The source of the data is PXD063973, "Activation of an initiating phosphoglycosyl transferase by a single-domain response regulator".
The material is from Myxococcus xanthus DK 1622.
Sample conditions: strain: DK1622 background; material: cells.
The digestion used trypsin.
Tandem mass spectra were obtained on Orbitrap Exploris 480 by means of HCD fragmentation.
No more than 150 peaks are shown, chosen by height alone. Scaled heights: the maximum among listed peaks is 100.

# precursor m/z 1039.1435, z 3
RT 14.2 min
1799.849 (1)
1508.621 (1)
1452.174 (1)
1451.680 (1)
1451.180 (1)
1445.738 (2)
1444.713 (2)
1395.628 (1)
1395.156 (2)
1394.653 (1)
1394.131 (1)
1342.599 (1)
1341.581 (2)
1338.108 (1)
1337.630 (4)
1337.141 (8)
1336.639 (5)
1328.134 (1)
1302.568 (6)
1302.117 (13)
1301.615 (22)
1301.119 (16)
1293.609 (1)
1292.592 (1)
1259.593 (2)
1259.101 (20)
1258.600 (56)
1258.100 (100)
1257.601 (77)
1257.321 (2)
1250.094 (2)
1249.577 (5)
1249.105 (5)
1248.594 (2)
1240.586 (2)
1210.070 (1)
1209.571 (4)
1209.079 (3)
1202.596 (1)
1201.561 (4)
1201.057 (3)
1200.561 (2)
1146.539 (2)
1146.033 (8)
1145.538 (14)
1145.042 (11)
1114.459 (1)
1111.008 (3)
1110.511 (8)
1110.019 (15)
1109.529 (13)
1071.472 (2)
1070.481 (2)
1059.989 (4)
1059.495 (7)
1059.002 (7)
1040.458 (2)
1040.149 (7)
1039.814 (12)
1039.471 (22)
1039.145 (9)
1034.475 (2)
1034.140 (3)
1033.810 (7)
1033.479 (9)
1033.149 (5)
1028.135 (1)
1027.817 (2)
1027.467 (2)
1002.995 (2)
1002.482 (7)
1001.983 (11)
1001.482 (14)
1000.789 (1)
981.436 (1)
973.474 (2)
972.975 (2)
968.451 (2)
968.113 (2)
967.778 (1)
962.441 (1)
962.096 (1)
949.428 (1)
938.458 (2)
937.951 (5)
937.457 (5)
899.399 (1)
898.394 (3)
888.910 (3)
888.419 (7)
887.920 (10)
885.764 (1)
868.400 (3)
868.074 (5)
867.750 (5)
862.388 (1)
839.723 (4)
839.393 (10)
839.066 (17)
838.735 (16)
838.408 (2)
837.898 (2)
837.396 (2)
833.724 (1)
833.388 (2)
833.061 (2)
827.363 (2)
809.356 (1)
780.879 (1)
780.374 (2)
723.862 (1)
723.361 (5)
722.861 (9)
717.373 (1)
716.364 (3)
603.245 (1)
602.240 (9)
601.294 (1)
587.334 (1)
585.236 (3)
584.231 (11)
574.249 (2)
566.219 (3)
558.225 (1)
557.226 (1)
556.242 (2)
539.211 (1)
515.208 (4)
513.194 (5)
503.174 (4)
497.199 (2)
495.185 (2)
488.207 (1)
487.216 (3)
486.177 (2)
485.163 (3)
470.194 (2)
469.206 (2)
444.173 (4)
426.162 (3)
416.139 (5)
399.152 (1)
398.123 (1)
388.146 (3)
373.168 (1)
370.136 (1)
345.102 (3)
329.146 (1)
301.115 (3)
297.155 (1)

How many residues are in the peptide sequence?
It contains 32 residues.

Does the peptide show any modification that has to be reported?
No modification to report.

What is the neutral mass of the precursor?
Applying (m/z − 1.00728) × 3 yields 3114.409 Da.

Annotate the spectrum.
PQA internal = 297.16; GGDA internal = 301.12; b(4) = 329.15; DGGD internal = 345.10; b(5)-H2O = 426.16; b(5) = 444.17; a(6) = 487.22; b(6)-H2O = 497.20; b(6) = 515.21; a(7) = 574.25; b(7)-H2O = 584.23; b(7)-H2O isotope = 585.24; y(6) = 587.33; y(12)++ = 601.29; b(7) = 602.24; b(7) isotope = 603.25; y(7) = 716.36; y(7) isotope = 717.37; y(14)++ = 722.86; y(14)++ isotope = 723.36; y(14)++ 2nd isotope = 723.86; y(15)++ = 780.37; y(15)++ isotope = 780.88; b(9)-H2O = 809.36; b(9) = 827.36; y(16)++ = 837.40; y(16)++ isotope = 837.90; y(17)++ = 887.92; y(17)++ isotope = 888.42; b(10) = 898.39; b(10) isotope = 899.40; y(18)++ = 937.46; y(18)++ isotope = 937.95; y(18)++ 2nd isotope = 938.46; b(20)-NH3++ = 949.43; y(30)+++ = 967.78; y(30)+++ isotope = 968.11; y(30)+++ 2nd isotope = 968.45; y(19)++ = 972.98; y(19)++ isotope = 973.47; b(11)-H2O = 981.44; y(20)++ = 1001.48; y(20)++ isotope = 1001.98; y(20)++ 2nd isotope = 1002.48; parent-H2O+++ = 1033.15; parent-H2O+++ isotope = 1033.48; parent-H2O+++ 2nd isotope = 1033.81; parent-H2O+++ 3rd isotope = 1034.14; parent+++ = 1039.15; parent+++ isotope = 1039.47; parent+++ 2nd isotope = 1039.81; parent+++ 3rd isotope = 1040.15; y(21)++ = 1059.00; y(21)++ isotope = 1059.50; y(21)++ 2nd isotope = 1059.99; y(22)++ = 1109.53; b(12) = 1114.46; y(23)++ = 1145.04; y(23)++ isotope = 1145.54; y(23)++ 2nd isotope = 1146.03; y(23)++ 3rd isotope = 1146.54; y(24)-NH3++ = 1200.56; y(24)-NH3++ isotope = 1201.06; y(24)-NH3++ 2nd isotope = 1201.56; y(24)++ = 1209.08; y(24)++ isotope = 1209.57; y(24)++ 2nd isotope = 1210.07; y(25)-H2O++ = 1248.59; y(25)-NH3++ = 1249.11; y(25)++ = 1257.60; y(25)++ isotope = 1258.10; y(25)++ 2nd isotope = 1258.60; y(25)++ 3rd isotope = 1259.10; y(26)-NH3++ = 1292.59; y(26)++ = 1301.12; y(26)++ isotope = 1301.62; y(26)++ 2nd isotope = 1302.12; y(27)-NH3++ = 1328.13; y(27)++ = 1336.64; y(27)++ isotope = 1337.14; b(15) = 1341.58; y(28)++ = 1394.13; y(14) = 1444.71; y(30)++ = 1451.18; y(30)++ isotope = 1451.68; y(30)++ 2nd isotope = 1452.17

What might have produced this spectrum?
VDGGDASPQATDGAVTNDSRPATTDEAAAQAR (firm)